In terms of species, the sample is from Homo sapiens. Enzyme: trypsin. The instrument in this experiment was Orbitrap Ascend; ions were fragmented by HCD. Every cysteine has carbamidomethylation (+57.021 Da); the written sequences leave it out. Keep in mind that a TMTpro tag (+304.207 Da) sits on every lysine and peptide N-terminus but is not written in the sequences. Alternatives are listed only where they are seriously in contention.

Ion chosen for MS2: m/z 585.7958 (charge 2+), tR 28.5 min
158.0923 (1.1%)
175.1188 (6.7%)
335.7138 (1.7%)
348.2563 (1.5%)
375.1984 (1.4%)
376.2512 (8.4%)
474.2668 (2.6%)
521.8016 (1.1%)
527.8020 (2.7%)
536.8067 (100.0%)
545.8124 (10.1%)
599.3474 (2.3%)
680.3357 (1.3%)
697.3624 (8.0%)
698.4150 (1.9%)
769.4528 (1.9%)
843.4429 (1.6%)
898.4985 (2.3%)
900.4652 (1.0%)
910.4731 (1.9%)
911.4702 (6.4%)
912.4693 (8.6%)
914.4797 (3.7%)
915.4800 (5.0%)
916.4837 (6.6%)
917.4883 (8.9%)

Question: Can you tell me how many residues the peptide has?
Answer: 8 residues long.

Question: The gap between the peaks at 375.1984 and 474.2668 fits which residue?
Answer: The spacing comes out at 99.0684. That corresponds to valine (V), residue mass 99.0684.

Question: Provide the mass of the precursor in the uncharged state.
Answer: Applying (m/z − 1.00728) × 2 yields 1169.577 Da.

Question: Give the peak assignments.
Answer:
| m/z | ion |
|---|---|
| 175.12 | y1 |
| 375.20 | y3 |
| 474.27 | y4 |
| 376.25 | b1 |
| 158.09 | y1-NH3 |
| 697.36 | y7-H3PO4 |
| 599.35 | b4-H3PO4 |
| 698.42 | b5-H3PO4 |
| 769.45 | b6-H3PO4 |
| 898.50 | b7-H3PO4 |
| 348.26 | a1 |
| 536.81 | prec-H3PO4(2+) |

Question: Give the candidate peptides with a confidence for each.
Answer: APGS[Phospho]VAER, 99%

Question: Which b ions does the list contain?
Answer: b1.